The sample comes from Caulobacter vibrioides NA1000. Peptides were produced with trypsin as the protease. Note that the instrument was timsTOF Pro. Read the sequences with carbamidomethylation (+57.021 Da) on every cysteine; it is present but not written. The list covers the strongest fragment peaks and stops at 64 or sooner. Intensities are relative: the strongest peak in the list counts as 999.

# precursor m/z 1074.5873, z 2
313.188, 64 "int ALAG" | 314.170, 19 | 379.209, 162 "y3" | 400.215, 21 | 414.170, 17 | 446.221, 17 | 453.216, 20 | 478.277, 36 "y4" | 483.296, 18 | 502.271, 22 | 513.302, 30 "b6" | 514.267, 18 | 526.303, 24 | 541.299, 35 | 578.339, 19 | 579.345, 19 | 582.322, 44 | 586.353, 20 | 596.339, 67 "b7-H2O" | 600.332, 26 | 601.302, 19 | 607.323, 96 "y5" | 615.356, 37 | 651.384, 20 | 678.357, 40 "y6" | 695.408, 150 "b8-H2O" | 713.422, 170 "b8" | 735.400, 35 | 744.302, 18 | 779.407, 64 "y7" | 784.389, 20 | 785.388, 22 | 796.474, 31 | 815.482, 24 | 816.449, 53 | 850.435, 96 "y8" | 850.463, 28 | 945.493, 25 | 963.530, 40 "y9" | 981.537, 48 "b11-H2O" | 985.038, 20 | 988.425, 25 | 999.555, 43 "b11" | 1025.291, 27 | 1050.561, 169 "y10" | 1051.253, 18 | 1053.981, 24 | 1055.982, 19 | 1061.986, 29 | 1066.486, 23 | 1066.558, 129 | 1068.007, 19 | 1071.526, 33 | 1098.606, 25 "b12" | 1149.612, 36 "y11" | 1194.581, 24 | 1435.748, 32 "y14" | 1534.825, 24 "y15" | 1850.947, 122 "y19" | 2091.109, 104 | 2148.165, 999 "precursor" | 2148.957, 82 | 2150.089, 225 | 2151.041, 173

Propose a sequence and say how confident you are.
IALAGSTVTGQVSLATAEVGFR, very strong

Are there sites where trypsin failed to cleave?
No.